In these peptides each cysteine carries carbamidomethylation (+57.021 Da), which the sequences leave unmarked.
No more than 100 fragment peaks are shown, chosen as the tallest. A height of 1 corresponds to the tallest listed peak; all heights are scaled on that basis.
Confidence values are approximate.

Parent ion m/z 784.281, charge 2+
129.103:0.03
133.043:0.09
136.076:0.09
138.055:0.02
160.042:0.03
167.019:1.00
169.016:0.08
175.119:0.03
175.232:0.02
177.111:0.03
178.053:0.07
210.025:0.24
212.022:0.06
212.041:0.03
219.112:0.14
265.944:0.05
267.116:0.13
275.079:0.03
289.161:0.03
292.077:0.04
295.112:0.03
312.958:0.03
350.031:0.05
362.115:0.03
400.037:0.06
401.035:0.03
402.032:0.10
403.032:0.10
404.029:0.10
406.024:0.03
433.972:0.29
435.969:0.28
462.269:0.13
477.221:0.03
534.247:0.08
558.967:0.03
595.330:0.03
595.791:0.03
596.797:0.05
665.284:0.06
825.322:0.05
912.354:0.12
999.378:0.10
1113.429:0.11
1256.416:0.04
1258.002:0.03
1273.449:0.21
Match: YMCNSSCMGGMNR, 0.99
Mods: only the fixed ones
Elemental formula: C58H94N20O21S5
Order not shown by the fragments: Y1-M2, G10-M11
Peak assignments:
ion	m/z
imm(C(cam))	133.043
imm(Y)	136.076
y1	175.119
a2	267.116
y2	289.161
b2	295.112
int(CNS)	362.115
y4	477.221
y5	534.247
y6	665.284
y7	825.322
y8	912.354
y9	999.378
y10	1113.429
y11-NH3	1256.416
y11	1273.449

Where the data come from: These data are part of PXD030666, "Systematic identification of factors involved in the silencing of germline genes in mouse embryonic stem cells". The sample was prepared from Mus musculus. Sample details: material: embryonic stem cells; genotype: Usp7 knockout; treatment: anti-USP7 immunoprecipitation; extract: USP7 immunoprecipitate. Protease: trypsin. The data come from Q Exactive Plus.